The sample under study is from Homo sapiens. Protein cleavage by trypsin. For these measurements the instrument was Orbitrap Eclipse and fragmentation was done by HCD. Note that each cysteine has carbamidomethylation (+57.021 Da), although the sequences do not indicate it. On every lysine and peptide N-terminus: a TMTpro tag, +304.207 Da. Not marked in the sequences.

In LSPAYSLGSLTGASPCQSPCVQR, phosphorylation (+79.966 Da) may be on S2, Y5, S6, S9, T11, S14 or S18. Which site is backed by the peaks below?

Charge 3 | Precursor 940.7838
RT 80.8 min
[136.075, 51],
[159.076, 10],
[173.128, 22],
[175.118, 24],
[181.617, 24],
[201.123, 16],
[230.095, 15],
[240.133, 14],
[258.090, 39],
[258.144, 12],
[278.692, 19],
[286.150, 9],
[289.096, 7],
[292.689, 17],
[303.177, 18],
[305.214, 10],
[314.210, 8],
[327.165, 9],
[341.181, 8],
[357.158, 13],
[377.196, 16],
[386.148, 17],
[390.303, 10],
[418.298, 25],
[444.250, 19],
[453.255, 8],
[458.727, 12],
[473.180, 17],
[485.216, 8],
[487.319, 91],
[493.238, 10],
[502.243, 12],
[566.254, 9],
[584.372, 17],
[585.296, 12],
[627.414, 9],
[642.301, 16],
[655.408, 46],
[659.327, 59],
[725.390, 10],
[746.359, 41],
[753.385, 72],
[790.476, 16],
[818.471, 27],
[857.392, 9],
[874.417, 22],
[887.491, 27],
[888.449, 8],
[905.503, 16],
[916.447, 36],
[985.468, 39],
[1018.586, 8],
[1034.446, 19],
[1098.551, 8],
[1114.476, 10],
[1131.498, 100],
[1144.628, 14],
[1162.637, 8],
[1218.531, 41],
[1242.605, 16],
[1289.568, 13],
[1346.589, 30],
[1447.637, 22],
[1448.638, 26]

The site turns out to be S2: LS[Phospho]PAYSLGSLTGASPCQSPCVQR. Placement on S2 fits b2 at 585.296 and b4 at 753.385; placement on Y5 does not. It is S2, and not S6, that fits b2 at 585.296, b4 at 753.385 and b5 at 916.447. The site that agrees with b2 at 585.296, b4 at 753.385 and b5 at 916.447 is S2 and not S9.

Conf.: 0.99
Peak labels: {"136.075": "immonium Y", "159.076": "int(TG)", "173.128": "int(SL-CO)", "175.118": "y1", "201.123": "int(SL)", "230.095": "int(PC-CO)", "240.133": "int(SLG-H2O)", "258.090": "int(PC)", "258.144": "int(SLG)", "286.150": "y2-NH3", "289.096": "int(CQ)", "303.177": "y2", "305.214": "tag ion", "357.158": "int(PCV)", "386.148": "int(PCQ)", "390.303": "a1", "418.298": "b1", "473.180": "int(SPCQ)", "485.216": "int(PCVQ)", "487.319": "b2-H3PO4", "566.254": "y9++", "584.372": "b3-H3PO4", "585.296": "b2", "642.301": "y5-NH3", "655.408": "b4-H3PO4", "659.327": "y5", "725.390": "a4", "746.359": "y6", "753.385": "b4", "818.471": "b5-H3PO4", "857.392": "y7-NH3", "874.417": "y7", "888.449": "a5", "905.503": "b6-H3PO4", "916.447": "b5", "985.468": "b6-H2O", "1018.586": "b7-H3PO4", "1034.446": "y8", "1098.551": "b7-H2O", "1114.476": "y9-NH3", "1131.498": "y9", "1162.637": "b9-H3PO4", "1218.531": "y10", "1242.605": "b9-H2O", "1289.568": "y11", "1346.589": "y12", "1447.637": "y13", "1448.638": "y13 13C"}